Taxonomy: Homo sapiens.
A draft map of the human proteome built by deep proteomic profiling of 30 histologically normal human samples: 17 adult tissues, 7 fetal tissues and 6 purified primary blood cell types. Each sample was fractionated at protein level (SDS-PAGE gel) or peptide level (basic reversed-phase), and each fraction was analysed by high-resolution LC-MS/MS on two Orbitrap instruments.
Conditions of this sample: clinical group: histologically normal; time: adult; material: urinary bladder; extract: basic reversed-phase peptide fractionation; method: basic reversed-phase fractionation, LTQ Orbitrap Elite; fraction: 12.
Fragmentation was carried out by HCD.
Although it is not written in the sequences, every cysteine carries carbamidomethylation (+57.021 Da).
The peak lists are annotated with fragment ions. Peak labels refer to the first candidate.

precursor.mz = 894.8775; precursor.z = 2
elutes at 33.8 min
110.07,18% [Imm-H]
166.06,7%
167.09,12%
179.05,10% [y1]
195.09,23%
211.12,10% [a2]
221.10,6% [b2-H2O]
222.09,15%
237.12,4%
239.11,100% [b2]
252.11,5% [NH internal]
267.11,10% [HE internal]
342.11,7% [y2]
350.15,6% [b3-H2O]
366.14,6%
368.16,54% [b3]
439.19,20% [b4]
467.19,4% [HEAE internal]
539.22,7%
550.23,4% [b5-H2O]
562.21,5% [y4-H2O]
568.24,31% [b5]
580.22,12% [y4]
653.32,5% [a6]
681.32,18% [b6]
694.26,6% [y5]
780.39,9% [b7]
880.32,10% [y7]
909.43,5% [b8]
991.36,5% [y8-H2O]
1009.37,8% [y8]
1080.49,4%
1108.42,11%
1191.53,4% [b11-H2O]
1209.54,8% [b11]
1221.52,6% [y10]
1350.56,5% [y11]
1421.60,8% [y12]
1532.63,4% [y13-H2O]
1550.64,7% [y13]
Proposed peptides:
- THEAEIVEGENHTYC | very high
Formula: C74H109N21O29S; Intensity explained: 82%; Taxon: Homo sapiens; Measured neutral mass: 1787.740 Da; Order not fixed by the main ion series: T1-H2, G9-E10, H12-T13